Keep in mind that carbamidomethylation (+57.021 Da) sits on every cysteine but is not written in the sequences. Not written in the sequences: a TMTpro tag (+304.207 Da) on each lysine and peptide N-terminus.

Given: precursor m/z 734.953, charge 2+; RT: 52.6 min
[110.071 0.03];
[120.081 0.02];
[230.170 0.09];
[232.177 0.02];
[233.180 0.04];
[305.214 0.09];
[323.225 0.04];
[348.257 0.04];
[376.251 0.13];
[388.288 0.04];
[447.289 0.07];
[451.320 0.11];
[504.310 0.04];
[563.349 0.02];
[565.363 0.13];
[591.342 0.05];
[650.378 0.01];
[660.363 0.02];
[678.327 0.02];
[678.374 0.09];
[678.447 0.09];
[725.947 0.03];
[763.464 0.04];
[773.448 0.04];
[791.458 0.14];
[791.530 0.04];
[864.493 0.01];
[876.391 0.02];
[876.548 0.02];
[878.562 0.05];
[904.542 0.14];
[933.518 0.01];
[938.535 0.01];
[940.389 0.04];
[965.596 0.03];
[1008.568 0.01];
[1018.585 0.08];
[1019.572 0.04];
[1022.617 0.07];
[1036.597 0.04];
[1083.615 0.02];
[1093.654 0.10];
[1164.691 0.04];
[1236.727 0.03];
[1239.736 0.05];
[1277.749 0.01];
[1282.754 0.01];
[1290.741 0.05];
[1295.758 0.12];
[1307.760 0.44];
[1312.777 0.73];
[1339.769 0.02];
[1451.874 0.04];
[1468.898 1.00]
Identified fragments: {"451.32": "y1 +K", "565.36": "y2 +N", "678.45": "y3 +L", "791.53": "y4 +L", "878.56": "y5 +S", "965.60": "y6 +S", "1022.62": "y7 +G", "1093.65": "y8 +A", "376.25": "b1 +A", "447.29": "b2 +A", "504.31": "b3 +G", "591.34": "b4 +S", "678.37": "b5 +S", "791.46": "b6 +L", "904.54": "b7 +L", "1018.59": "b8 +N", "660.36": "b5-H2O", "773.45": "b6-H2O", "348.26": "a1", "563.35": "a4", "650.38": "a5", "763.46": "a6", "876.55": "a7", "725.95": "precursor-H2O 2+", "1468.90": "precursor", "305.21": "whole tag"}
Assignment: AAGSSLLNK (confident)
PTMs: only the fixed ones
Elemental formula: C52[13C]14H115N13[15N]4O19
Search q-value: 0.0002
From protein: O-phosphoseryl-tRNA(Sec) selenium transferase (Sepsecs, A6IJH3)
Species: Rattus norvegicus
Neutral mass: 1467.891 Da

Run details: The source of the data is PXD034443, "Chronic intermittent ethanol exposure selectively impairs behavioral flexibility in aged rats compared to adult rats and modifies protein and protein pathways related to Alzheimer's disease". The sample was prepared from Rattus norvegicus. Experimental condition: material: hippocampus; time: young adult (8 weeks old at start); tmt mix: ethanol gavage and water gavage rats; fraction: 13. Proteolysis was carried out with trypsin. Instrument | Q Exactive HF.